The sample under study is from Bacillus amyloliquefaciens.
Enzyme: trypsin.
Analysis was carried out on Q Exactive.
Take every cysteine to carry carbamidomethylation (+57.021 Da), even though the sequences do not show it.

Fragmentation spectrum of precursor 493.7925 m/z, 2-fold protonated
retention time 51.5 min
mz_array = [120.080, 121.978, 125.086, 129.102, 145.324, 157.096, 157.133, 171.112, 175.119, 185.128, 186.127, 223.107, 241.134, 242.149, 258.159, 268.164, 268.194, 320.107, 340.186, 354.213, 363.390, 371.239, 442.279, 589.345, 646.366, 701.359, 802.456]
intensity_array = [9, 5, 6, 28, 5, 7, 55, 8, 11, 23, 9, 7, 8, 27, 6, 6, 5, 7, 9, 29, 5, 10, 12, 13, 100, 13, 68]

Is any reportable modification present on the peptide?
Modifications to report: none.

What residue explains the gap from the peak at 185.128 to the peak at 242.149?
gap=57.021; residue=glycine (G); residue mass=57.021

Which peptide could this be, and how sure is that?
ALGVGFAPVR [very high, 99%]

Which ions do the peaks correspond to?
* 175.119 = y1
* 371.239 = y3
* 442.279 = y4
* 589.345 = y5
* 646.366 = y6
* 802.456 = y8
* 185.128 = b2
* 242.149 = b3
* 354.213 = y3-17
* 157.133 = a2
* 129.102 = internal GV-28
* 157.096 = internal GV
* 171.112 = internal LG
* 268.164 = internal APV
* 120.080 = immonium F